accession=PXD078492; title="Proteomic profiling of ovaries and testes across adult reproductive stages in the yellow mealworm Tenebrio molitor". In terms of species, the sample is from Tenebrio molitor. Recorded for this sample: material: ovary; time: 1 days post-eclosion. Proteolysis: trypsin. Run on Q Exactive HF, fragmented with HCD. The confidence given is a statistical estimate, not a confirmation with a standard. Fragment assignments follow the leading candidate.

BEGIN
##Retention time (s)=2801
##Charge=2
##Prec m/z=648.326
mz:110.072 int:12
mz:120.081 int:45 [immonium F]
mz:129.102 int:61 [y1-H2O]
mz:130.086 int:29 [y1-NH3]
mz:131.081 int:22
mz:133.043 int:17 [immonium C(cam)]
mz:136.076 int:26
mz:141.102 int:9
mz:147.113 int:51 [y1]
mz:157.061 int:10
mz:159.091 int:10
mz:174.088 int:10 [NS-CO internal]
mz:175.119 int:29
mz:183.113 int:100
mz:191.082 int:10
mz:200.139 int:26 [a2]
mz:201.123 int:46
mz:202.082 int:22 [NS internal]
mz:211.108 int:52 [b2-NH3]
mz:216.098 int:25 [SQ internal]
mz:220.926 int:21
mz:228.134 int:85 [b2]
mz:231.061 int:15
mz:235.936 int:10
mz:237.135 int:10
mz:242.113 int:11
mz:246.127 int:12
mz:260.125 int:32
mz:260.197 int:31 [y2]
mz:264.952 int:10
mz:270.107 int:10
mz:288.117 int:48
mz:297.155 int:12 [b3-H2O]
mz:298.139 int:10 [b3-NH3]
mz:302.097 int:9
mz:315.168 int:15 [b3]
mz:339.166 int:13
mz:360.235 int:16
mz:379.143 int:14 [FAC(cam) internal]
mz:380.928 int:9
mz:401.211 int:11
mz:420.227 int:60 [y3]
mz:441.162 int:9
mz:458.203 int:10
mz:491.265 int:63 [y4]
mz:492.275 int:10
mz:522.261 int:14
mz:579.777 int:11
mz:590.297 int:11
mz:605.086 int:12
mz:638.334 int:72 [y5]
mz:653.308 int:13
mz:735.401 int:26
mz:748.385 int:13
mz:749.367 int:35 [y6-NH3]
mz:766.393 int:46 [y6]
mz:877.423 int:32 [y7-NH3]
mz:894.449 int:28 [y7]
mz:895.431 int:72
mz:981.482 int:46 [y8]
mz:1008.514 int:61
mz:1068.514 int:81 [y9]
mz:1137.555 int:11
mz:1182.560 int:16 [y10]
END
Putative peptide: LNSSQQFAC(cam)IK
Reliability: 0.99
Mods: carbamidomethylation on C9
Elemental formula: C55H90N16O18S
Share of listed intensity explained: 56%
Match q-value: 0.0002
Protein match: 3-hydroxyacyl-CoA dehydrogenase (GEV33_006555, A0A8J6HKZ5)
Residues: 62-72
Species: Tenebrio molitor
Precursor neutral mass: 1294.637 Da
Order taken from the database: none